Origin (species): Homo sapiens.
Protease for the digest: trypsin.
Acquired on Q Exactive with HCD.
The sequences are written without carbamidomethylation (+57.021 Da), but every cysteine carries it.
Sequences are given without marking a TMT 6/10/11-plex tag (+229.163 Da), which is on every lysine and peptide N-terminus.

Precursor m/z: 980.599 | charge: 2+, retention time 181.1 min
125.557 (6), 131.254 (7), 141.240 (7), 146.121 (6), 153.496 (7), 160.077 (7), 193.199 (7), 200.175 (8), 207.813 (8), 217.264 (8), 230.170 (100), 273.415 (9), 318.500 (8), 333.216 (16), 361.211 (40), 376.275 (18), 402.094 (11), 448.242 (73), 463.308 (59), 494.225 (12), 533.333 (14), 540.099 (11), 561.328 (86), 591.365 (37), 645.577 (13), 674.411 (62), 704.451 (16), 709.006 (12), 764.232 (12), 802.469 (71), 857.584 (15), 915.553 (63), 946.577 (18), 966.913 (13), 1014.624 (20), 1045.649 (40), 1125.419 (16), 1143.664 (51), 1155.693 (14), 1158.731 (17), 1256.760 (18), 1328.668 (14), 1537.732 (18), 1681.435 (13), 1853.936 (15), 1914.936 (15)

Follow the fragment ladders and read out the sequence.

Neutral precursor mass: 1959.183 Da, from m/z 980.599 at charge 2+.

From a start of water plus a proton (19.018), the y ions read from the C-terminal end:
y1 376.275: +357.257 = K(+229.16)
y2 463.308: +87.033 = S
y3 591.365: +128.057 = Q
y4 704.451: +113.086 = L/I
y6 946.577: +242.126 = possibly E + L/I
y7 1045.649: +99.072 = V
y8 1158.731: +113.082 = L/I
From the final y ion to the whole peptide (MH+): 801.46 = an unread stretch

b series, read from the N-terminus, beginning at a proton (1.007):
b1 361.211: +360.204 = M with the terminal +229.16
b2 448.242: +87.031 = S
b3 561.328: +113.086 = L/I
b4 674.411: +113.083 = L/I
b5 802.469: +128.058 = Q
b6 915.553: +113.084 = L/I
b7 1014.624: +99.071 = V
b8 1143.664: +129.040 = E
b9 1256.760: +113.096 = L/I

This spectrum was matched to MSLLQLVEILQSK, which has a computed mass of 1959.184 Da. Note that the steps do not separate L from I.

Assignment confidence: confident, 99%
Assignments:
mz,ion
230.170,intact tag
561.328,b3
448.242,b2
802.469,b5
915.553,b6
674.411,b4
463.308,y2
1143.664,b8
361.211,b1
1045.649,y7
591.365,y3
1014.624,b7
946.577,y6
1256.760,b9
376.275,y1
1158.731,y8
333.216,a1
704.451,y4
533.333,a3